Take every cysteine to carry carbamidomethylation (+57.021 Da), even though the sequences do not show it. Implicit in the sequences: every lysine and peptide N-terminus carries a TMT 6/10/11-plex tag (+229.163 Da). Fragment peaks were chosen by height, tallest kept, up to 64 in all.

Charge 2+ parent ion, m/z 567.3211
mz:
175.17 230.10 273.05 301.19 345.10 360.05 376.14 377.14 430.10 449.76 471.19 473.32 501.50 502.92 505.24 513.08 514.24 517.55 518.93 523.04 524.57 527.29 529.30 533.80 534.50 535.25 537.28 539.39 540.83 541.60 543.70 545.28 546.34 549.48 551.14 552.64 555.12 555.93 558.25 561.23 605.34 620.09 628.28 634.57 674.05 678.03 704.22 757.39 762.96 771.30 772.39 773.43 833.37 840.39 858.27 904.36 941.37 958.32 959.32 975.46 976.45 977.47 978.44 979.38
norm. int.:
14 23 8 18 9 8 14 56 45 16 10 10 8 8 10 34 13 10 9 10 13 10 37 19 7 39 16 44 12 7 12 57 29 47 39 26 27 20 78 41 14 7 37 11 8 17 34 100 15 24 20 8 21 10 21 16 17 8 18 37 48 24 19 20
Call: AEVVETTR
Estimated confidence: 0.99
PTMs: only the fixed ones
Calculated monoisotopic mass: 1132.6291 Da
Matched intensity: 37%
Backbone bonds with an ion: 7 of 7
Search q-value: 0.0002
Order taken from the database: none
Peak assignments: 175.17 y1+, 377.14 y3+, 605.34 y5+, 704.22 y6+, 833.37 y7+, 301.19 b1+, 430.10 b2+, 529.30 b3+, 628.28 b4+, 757.39 b5+, 858.27 b6+, 959.32 b7+, 360.05 y3-NH3+, 840.39 b6-H2O+, 941.37 b7-H2O+, 273.05 a1+, 558.25 precursor-H2O++

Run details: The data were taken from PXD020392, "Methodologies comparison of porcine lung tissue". The sample comes from Sus scrofa domesticus. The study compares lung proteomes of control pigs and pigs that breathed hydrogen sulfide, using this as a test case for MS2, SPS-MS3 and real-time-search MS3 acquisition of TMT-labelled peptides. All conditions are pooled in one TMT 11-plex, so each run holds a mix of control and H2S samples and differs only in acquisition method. Sample details: material: lung tissue; tmt mix: control and hydrogen sulfide inhalation lung samples; fraction: fraction 4. Digestion: trypsin. Mass spectrometer Orbitrap Fusion Lumos, fragmentation CID. Fragment tolerance: 0.5 m/z.